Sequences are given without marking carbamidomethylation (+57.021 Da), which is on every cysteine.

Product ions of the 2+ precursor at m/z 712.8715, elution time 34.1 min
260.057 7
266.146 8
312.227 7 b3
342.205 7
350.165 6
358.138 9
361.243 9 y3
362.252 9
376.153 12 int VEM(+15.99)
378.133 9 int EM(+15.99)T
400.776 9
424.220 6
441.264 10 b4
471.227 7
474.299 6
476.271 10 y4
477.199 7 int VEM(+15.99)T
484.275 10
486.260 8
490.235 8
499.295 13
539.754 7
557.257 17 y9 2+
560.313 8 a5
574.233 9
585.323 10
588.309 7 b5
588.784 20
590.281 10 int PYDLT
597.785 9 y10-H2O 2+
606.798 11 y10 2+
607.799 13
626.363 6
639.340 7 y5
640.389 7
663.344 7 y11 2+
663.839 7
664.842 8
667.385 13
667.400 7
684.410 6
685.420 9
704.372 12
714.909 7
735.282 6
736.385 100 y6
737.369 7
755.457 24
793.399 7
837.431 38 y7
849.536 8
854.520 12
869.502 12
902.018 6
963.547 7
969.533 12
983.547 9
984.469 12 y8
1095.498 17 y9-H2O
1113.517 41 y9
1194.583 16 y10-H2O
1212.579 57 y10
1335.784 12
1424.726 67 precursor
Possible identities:
  VLVEM(+15.99)TPYDLTK 99%
Molecular formula: C64H105N13O21S
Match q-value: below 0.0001
Protein: Translation initiation factor IF-1 (infA, Q9A5V4)
Location: 53-64
Neutral mass: 1423.728 Da

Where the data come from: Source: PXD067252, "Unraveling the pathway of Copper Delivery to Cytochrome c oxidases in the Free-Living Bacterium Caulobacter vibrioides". The sample analysed here came from Caulobacter vibrioides NA1000. Conditions of this sample: strain: NA1000; material: whole cells. Protease used: trypsin. Instrument | timsTOF Pro.